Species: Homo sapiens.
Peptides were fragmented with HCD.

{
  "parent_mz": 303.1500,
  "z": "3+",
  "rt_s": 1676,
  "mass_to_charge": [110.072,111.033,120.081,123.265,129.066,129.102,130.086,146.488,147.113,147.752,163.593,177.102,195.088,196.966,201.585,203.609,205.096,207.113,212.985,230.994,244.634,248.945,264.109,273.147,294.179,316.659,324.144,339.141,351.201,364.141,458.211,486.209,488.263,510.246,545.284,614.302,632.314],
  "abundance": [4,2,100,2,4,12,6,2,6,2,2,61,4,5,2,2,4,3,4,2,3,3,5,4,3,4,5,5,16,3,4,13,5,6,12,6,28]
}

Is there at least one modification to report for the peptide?
None.

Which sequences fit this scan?
1) AGFSGHGFK [very likely]

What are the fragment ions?
110.072 H immonium | 120.081 F immonium | 129.066 b2 | 129.102 y1-H2O | 130.086 y1-NH3 | 147.113 y1 | 177.102 int GF-CO | 195.088 int GH | 205.096 int GF | 244.634 y4 2+ | 273.147 y5 2+ | 294.179 y2 | 316.659 y6 2+ | 339.141 int SGHG | 351.201 y3 | 488.263 y4 | 545.284 y5 | 614.302 y6-H2O | 632.314 y6

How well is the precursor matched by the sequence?
theoretical_mz=303.1522; error=-7.3 ppm.

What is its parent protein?
Peroxisomal sarcosine oxidase (PIPOX, Q9P0Z9), residues 344 to 352.

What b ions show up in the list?
b2.

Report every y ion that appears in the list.
y1, y2, y3, y4, y5 and y6.